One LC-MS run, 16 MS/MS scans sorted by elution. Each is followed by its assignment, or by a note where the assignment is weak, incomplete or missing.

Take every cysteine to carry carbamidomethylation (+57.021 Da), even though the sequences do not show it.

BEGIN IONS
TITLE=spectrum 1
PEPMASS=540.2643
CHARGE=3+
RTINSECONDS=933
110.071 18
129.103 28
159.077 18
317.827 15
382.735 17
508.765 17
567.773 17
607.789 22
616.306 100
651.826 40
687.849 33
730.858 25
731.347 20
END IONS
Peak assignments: 616.306 is y12^2, 651.826 is y13^2 +A, 730.858 is y15^2 +SA, 159.077 is b2 +AS, 607.789 is y12-NH3^2
Peptide: ASSAAPSGSGEAESVRR 90%
PTMs: none; Chemical formula: C63H107N23O27; Cleavages seen: 3 of 16; Protein: Pantothenate kinase 2, mitochondrial (Pank2, Q7M753); Stretches of unproven order: A1-S2, S3-A4, P6-R17

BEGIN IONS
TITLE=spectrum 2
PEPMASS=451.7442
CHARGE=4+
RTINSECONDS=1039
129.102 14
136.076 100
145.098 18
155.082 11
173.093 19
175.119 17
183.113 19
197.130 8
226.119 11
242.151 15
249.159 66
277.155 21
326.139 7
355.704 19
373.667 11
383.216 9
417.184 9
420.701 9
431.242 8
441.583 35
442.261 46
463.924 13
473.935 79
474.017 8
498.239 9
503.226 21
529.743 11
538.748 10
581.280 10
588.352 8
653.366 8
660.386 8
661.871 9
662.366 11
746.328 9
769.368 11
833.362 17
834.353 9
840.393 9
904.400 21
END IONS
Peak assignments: none
Peptide: no confident match
A peptide near this m/z would explain some peaks: YLATASTM(+15.99)DHAR, 3+, precursor 451.55. Ions: 175.119 is y1, 277.155 is b2, 383.216 is y3, 498.239 is y4, 746.328 is y6, 833.362 is y7, 904.400 is y8

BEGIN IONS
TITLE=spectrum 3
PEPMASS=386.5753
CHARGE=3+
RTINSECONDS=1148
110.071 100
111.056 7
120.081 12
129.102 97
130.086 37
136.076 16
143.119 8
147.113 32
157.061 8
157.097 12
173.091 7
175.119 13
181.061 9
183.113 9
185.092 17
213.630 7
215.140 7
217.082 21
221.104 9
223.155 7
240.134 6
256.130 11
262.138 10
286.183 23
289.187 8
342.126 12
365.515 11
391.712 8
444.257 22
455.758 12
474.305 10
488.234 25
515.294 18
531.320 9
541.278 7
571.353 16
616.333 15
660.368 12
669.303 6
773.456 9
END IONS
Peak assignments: none
Peptide: no confident match

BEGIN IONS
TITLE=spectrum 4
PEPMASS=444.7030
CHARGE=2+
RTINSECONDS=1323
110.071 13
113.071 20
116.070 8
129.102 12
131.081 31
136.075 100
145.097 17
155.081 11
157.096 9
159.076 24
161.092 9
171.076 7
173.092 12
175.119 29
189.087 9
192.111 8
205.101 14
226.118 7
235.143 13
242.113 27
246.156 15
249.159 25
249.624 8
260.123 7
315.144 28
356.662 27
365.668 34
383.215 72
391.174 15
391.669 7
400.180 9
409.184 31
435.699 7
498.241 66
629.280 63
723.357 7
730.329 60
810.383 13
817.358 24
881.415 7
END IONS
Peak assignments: none
Peptide: no reliable match

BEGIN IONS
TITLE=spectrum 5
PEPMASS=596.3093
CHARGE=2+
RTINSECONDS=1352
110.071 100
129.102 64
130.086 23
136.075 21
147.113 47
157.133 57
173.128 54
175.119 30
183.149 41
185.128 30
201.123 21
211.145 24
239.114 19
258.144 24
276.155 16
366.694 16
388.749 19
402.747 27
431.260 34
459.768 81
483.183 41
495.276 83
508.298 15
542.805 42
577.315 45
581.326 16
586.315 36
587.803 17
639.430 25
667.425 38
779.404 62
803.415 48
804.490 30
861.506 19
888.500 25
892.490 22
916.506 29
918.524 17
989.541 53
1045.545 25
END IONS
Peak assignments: none
Peptide: not identified

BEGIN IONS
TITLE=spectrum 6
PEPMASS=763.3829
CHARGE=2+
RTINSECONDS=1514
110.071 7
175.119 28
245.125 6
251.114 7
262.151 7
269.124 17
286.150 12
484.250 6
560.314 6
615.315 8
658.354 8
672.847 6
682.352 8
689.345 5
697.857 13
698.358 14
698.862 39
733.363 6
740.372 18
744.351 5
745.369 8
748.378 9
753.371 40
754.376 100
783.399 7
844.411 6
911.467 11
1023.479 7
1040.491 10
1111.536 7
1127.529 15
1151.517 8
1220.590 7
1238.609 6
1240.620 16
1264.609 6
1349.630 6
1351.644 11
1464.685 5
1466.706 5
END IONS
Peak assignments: none
Peptide: unassigned

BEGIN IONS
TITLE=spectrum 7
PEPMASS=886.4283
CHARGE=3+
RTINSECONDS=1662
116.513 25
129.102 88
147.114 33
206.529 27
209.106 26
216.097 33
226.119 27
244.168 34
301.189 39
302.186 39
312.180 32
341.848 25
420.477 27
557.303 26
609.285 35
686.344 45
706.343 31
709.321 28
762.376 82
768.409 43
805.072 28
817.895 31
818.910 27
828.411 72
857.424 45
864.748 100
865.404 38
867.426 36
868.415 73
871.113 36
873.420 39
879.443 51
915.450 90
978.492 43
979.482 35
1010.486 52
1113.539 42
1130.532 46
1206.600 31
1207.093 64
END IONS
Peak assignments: none
Peptide: no confident match

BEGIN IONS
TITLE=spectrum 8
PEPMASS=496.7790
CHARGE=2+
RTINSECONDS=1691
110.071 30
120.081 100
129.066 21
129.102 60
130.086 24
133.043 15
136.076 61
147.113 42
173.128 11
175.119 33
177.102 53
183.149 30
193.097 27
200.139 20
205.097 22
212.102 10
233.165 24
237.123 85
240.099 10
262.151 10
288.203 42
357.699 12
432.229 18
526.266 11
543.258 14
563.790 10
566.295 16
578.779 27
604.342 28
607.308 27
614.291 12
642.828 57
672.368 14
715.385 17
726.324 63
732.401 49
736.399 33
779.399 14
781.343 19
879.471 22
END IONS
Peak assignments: 604.342 is y5, 732.401 is y6 +Q, 879.471 is y7 +F, 715.385 is y6-NH3, 357.699 is y6-H2O^2, 233.165 is a2, 120.081 is imm(F)
Peptide: IFQTLNRT 80%

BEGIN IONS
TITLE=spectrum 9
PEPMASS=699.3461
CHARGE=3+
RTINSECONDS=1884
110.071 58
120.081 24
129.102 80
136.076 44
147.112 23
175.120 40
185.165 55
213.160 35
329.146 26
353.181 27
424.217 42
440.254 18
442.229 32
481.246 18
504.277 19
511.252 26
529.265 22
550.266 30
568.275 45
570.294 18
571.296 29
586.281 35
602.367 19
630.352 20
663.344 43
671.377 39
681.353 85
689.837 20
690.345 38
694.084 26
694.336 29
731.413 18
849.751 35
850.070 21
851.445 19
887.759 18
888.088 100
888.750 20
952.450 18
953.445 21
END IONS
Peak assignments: none
Peptide: no reliable match

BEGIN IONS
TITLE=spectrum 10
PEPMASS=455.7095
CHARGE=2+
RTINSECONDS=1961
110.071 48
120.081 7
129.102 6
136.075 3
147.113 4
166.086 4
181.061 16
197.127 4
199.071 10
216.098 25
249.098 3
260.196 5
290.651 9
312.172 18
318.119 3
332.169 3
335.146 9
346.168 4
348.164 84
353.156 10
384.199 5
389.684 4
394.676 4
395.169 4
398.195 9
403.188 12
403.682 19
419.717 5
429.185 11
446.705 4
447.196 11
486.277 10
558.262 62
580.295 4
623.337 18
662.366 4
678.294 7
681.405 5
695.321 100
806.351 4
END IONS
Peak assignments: none
Peptide: no peptide assigned

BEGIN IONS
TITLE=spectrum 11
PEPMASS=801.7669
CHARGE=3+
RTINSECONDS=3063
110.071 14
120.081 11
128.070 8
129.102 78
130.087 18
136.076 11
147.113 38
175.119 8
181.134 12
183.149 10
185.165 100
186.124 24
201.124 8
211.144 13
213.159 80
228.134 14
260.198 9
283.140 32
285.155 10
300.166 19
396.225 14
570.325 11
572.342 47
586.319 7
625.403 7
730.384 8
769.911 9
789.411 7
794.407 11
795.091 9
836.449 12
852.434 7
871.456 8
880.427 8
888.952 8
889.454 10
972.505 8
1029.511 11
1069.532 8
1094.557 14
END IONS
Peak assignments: none
Peptide: none found

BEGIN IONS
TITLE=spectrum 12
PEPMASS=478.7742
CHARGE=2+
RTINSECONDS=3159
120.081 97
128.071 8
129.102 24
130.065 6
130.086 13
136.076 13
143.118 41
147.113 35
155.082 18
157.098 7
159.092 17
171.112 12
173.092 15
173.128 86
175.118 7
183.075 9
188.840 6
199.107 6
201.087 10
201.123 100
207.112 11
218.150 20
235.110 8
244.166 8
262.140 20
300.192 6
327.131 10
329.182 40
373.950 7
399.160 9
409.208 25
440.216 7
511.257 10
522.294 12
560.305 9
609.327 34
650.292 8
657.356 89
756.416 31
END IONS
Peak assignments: none
Peptide: unidentified

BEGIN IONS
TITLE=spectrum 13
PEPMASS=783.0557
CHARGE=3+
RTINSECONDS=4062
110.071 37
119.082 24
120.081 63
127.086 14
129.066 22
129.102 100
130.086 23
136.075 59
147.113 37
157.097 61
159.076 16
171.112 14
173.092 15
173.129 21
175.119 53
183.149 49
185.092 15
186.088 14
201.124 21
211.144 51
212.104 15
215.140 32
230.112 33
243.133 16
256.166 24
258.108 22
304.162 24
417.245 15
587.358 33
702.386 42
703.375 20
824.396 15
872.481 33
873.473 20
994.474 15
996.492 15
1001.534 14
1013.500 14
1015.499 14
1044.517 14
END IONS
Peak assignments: none
Peptide: unidentified

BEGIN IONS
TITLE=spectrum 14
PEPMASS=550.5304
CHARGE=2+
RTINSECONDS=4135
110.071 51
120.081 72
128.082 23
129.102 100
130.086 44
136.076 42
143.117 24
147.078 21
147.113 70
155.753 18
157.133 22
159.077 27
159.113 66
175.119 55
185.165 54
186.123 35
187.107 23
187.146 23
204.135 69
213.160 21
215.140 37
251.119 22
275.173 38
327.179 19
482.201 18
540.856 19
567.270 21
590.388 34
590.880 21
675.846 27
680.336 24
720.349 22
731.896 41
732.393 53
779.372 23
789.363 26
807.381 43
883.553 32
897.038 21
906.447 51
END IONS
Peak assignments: none
Peptide: unidentified

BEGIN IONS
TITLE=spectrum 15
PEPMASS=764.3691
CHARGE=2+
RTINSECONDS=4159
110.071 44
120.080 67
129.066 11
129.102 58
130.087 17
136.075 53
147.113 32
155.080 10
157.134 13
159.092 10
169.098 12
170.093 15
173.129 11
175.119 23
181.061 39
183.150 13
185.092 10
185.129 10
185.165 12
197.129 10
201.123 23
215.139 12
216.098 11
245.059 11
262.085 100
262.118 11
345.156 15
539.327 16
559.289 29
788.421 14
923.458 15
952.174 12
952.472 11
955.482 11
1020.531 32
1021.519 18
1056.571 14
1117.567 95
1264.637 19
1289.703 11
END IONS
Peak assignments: none
Peptide: no peptide assigned

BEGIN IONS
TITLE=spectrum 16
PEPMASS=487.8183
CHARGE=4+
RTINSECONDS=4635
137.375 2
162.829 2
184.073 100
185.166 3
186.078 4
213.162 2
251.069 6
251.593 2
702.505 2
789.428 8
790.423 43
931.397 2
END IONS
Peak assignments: none
Peptide: no confident match

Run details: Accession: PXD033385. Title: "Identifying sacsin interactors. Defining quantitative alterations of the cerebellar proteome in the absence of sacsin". Organisms in this study: Homo sapiens and Mus musculus. Recorded for this sample: strain: C57BL/6; material: cerebellum; genotype: wild type; extract: whole tissue lysate (8 M urea); method: Orbitrap Exploris 480. For digestion, trypsin was used. Acquired with HCD fragmentation.